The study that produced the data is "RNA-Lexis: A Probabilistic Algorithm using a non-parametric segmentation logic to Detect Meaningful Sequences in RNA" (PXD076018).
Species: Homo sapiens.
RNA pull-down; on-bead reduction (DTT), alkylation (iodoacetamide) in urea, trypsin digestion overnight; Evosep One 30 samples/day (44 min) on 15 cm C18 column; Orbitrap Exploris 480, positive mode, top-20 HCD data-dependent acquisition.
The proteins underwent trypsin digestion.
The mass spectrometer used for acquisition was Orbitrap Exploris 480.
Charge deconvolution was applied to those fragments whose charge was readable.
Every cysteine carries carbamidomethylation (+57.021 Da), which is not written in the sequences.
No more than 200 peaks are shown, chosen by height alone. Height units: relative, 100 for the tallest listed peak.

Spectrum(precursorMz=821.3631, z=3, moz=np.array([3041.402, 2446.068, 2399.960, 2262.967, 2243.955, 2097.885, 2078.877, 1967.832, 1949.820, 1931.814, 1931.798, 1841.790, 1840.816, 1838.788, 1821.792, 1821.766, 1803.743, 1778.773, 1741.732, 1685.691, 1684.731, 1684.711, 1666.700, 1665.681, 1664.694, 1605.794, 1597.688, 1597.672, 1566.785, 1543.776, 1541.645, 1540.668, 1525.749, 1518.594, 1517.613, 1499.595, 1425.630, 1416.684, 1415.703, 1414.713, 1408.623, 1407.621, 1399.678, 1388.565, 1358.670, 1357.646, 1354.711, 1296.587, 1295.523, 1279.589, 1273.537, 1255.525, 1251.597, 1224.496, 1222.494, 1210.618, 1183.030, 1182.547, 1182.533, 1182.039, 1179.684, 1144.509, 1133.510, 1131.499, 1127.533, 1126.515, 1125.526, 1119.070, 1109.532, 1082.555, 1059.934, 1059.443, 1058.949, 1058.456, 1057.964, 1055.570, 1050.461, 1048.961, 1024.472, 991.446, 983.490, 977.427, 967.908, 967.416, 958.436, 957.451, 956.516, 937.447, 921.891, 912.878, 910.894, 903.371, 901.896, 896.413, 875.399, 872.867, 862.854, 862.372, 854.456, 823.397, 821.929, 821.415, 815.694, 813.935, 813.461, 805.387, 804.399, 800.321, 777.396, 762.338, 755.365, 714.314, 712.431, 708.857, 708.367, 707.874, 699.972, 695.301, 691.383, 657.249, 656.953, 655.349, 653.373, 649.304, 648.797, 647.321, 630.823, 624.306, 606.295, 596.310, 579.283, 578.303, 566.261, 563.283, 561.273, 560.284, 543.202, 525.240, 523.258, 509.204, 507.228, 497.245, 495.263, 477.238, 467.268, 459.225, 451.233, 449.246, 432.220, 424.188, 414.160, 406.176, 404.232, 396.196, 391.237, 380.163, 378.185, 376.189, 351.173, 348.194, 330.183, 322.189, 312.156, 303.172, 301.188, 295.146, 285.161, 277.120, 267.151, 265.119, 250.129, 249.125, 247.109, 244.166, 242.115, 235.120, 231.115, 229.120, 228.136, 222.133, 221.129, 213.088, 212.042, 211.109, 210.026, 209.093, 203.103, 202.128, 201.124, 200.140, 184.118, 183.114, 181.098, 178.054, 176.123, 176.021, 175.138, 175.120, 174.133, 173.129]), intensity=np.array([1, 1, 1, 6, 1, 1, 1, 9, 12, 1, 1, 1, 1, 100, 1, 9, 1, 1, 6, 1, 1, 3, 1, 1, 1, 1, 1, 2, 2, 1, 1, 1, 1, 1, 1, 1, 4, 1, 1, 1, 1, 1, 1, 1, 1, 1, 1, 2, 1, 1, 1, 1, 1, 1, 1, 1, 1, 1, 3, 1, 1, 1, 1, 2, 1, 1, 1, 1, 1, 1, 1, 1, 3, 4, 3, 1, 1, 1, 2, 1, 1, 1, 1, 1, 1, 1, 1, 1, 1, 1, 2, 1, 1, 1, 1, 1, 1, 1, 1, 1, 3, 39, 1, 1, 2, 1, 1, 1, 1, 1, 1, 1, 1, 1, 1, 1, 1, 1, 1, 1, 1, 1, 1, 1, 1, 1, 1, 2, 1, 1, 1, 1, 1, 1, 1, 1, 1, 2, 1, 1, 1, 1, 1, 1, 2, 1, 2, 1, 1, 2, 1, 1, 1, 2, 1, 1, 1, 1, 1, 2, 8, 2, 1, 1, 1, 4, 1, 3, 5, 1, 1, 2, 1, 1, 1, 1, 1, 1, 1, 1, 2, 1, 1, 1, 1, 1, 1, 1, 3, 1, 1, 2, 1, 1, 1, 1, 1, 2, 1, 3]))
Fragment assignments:
y17 1838.79
y18-H2O 1949.82
y18 1967.83
y17-NH3 1821.77
b3-H2O 330.18
y16 1741.73
int FF-CO 267.15
int FF 295.15
y12 1425.63
int FE 277.12
b2 201.12
y15 1684.71
a2 173.13
int FFE 424.19
int TFFE 525.24
y14 1597.67
int TF 249.13
y2 322.19
y3 451.23
b3 348.19
b2-H2O 183.11
y11 1296.59
y8 1024.47
y17-H2O 2+ 910.89
a4 467.27
b5 624.31
y1 175.12
y20 2+ 1131.50
int TFF 396.20
int TF-CO 221.13
b4 495.26
y5 695.30
y20-H2O 2243.96
int SNKE 459.23
y4 566.26
b5-H2O 606.30
a5 596.31
y13 1540.67
y6 823.40
y19-NH3 2097.89
y7 937.45
y12-H2O 1407.62
y9 1125.53
y16-H2O 2+ 862.37
y15-H2O 1666.70
int TF isotope 250.13
y16-NH3 2+ 862.85
y11 2+ 648.80
b2 isotope 202.13
precursor-NH3 3+ 815.69
a2 isotope 174.13
int TFF-H2O 378.19
int TF-H2O 231.12
y11 2+ isotope 649.30
int PGS 242.12
int FFE-H2O 406.18
y12-H2O isotope 1408.62
y6-H2O 805.39
int TF-CO isotope 222.13
b2-H2O isotope 184.12
y1 isotope 176.12
b17-H2O 2+ 875.40
Leading candidate: VTFFEPGSGDENGTSNKEDEFR
Probability: 99%
Could also be: none close
Modified residues: none; Theoretical neutral mass: 2461.0670 Da; Source protein: Double-stranded RNA-binding protein Staufen homolog 1 (STAU1, O95793); Residues: 383-404; Protein's organism: Homo sapiens; Observed mass: 2461.067 Da; Order not shown by the fragments: V1-T2, N12-G13